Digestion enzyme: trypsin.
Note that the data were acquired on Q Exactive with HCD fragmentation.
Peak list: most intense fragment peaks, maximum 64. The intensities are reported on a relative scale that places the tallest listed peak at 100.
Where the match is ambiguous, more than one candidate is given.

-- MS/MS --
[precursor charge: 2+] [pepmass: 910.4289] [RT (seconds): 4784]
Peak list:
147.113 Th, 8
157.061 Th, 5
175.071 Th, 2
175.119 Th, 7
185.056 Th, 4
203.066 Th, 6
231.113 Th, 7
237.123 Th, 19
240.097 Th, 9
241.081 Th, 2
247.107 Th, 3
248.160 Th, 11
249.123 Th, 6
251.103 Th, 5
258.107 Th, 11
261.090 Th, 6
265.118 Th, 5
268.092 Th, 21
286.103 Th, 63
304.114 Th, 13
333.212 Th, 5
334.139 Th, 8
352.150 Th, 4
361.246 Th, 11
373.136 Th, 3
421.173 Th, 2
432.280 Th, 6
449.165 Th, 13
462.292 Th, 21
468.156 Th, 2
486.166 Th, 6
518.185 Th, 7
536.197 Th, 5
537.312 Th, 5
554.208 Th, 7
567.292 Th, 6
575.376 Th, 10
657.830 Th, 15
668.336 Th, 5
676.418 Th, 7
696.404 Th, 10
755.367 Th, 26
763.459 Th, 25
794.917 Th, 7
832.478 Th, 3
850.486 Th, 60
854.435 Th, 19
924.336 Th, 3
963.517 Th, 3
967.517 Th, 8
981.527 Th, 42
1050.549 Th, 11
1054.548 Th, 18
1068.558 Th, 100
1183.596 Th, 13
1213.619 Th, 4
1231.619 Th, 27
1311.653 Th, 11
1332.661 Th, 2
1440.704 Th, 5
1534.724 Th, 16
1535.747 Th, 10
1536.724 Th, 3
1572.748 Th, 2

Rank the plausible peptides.
1. FTMEQESLVSTYTQR [confident]

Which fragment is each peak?
- y1 +R, 175.119
- y4 +YTQ, 567.292
- y5 +T, 668.336
- y6 +S, 755.367
- y7 +V, 854.435
- y8 +L, 967.517
- y9 +S, 1054.548
- y10 +E, 1183.596
- y11 +Q, 1311.653
- y12 +E, 1440.704
- b2 +FT, 249.123
- b2-18, 231.113

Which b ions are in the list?
b2.

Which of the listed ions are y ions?
y1, y4, y5, y6, y7, y8, y9, y10, y11 and y12.

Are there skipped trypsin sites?
No site was missed.

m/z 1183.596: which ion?
Ion y10 is the peak at m/z 1183.596: the last 10 residues (ESLVSTYTQR), charge 1+.